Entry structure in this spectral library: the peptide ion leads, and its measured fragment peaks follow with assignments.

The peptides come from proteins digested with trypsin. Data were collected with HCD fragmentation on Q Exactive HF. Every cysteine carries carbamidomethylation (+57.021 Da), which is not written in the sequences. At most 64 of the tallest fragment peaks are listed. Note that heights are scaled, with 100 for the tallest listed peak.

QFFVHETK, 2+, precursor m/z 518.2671
152.107[7],167.055[20],175.119[39],185.165[29],213.159[10]
213.745[9],219.149[5],221.085[6],230.129[16],231.112[23]
239.095[7],248.140[18] [a2],248.161[32] [y2],258.123[8] [b2-H2O],259.107[7] [b2-NH3]
267.108[16],281.051[15],299.062[100],300.936[7],312.177[24]
344.976[16],359.028[17],359.192[13] [y3-H2O],366.176[6] [int VHE],377.203[13] [y3]
380.703[5] [y6++],384.202[5] [int FVH],385.686[4] [b6-H2O++],389.250[21],405.192[5] [b3-H2O]
406.176[10] [b3-NH3],415.038[21],423.203[5] [b3],427.165[5],436.208[6] [b7-H2O++]
463.204[5],472.209[5],475.241[19],476.719[22],478.195[5]
485.723[30],496.251[10] [y4-H2O],500.252[8],504.261[6] [b4-H2O],508.716[14]
509.261[41] [parent-H2O++],509.757[42] [parent-NH3++],514.262[47] [y4],542.192[5],560.204[9]
578.893[5],590.269[17],613.329[23] [y5],622.338[5],641.318[7] [b5-H2O]
642.305[8] [b5-NH3],693.377[7],760.399[44] [y6],770.360[9] [b6-H2O],771.349[11] [b6-NH3]
804.410[5],822.419[38],907.463[7] [y7],921.487[6]
How sure: 0.99

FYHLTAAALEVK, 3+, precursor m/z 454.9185
157.134[22] [int AL-CO],173.128[9],174.952[7],175.119[10],185.128[26] [int AL]
187.144[7] [int LT-CO],199.180[7],200.139[14],201.124[7] [int EV-CO],211.144[7]
213.950[8],215.139[14] [int LT],223.155[8] [int HL-CO],228.171[7] [y2-H2O],229.119[7] [int EV]
239.162[6],243.134[29] [int LE],244.166[13],246.181[80] [y2],249.159[13]
251.150[14] [int HL],256.166[6] [int AAL],283.144[8] [a2],284.102[8],300.931[7]
301.129[35] [int YH],314.170[27] [int ALE],317.671[6],324.202[6],334.187[10] [int HLT-H2O]
335.671[10],342.202[6] [int LEV],352.197[6] [int HLT],357.213[43] [y3-H2O],375.223[27] [y3]
380.194[6],385.209[12] [int AALE],413.238[6] [int ALEV],414.213[8] [int YHL],423.236[12] [int HLTA]
448.198[42] [b3],474.214[10],483.348[6],485.284[6],488.308[72] [y4]
497.251[9],515.260[9] [int YHLT],531.235[6],559.344[100] [y5],561.282[20] [b4]
608.338[7] [y11++],630.382[48] [y6],644.320[12] [b5-H2O],657.337[8],662.328[19] [b5]
701.417[30] [y7],705.484[7],709.372[7],715.356[30] [b6-H2O],733.368[23] [b6]
786.392[6] [b7-H2O],804.405[24] [b7],875.441[8] [b8],915.542[7] [y9]
How sure: 0.99

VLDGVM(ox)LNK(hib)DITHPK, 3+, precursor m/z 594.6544
167.055[6],170.117[5],173.128[5],185.165[92] [a2],201.123[5]
213.160[29] [b2],221.084[6],226.155[6] [y2-H2O],233.132[4] [int M(ox)L-CO],239.095[20]
239.114[4] [int TH],241.091[8],244.129[4],244.166[49] [y2],261.127[4] [int M(ox)L]
268.978[3],272.124[16] [int DGV],281.051[3],285.009[11],286.139[3] [int LDG]
287.007[10],299.062[24],301.059[11],303.020[5],304.133[6] [int GVM(ox)]
305.018[4],328.187[4] [b3],355.070[82],357.067[100],363.213[3] [y3-H2O]
373.080[14],375.078[22],381.225[11] [y3],385.208[4] [b4],416.037[3]
417.034[5],418.996[5],419.159[16] [int DGVM(ox)],420.992[9],482.272[12] [y4]
484.276[4] [b5],532.244[5],563.289[3],609.331[3],617.843[6] [y10-CH4SO++]
618.344[6] [y10-CH4SO++ iso1],649.843[15] [y10++],695.888[4] [y12-CH4SO++],710.384[22] [y6],727.889[11] [y12++]
744.894[5],753.404[14] [y13-CH4SO++],776.397[3] [y13-H2O++],776.891[6] [y13-NH3++],785.401[30] [y13++]
841.941[7] [y14++],880.488[3],924.515[18] [y7],1021.531[5] [y8-NH3],1038.557[30] [y8]
1151.640[21] [y9],1298.668[9] [y10],1326.628[4],1327.640[4]
How sure: 0.90